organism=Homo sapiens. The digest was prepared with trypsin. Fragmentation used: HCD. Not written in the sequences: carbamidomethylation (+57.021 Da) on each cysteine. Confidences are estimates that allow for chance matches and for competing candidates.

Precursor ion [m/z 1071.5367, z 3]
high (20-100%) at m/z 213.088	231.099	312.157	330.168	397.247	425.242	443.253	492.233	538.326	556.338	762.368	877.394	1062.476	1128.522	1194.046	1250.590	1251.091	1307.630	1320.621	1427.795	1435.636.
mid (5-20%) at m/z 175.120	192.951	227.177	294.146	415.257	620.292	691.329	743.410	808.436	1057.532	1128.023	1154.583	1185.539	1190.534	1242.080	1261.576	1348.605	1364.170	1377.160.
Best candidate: ETVILR[Deamidated]LDQGNLHTSVSSAQGQDAAQSEEK - 0.95
Modified residues: citrullination on R6; Theoretical neutral mass: 3211.5593 Da; Matched intensity: 82%; Organism: Homo sapiens; Observed mass: 3211.588 Da
Fragment assignments:
213.088 → b2-18
227.177 → IL internal
231.099 → b2
312.157 → b3-18
330.168 → b3
415.257 → a4
425.242 → b4-18
443.253 → b4
492.233 → y4
538.326 → b5-18
556.338 → b5
620.292 → y5
691.329 → y6
762.368 → y7
877.394 → y8
1062.476 → y10
1128.023 → y22-17(2+)
1128.522 → y22-17(2+)+i
1185.539 → y23-17(2+)
1190.534 → y11
1194.046 → y23(2+)
1242.080 → y24-17(2+)
1250.590 → y24(2+)
1251.091 → y24(2+)+i
1261.576 → y12
1320.621 → y25-17(2+)
1348.605 → y13
1377.160 → y26-17(2+)
1435.636 → y14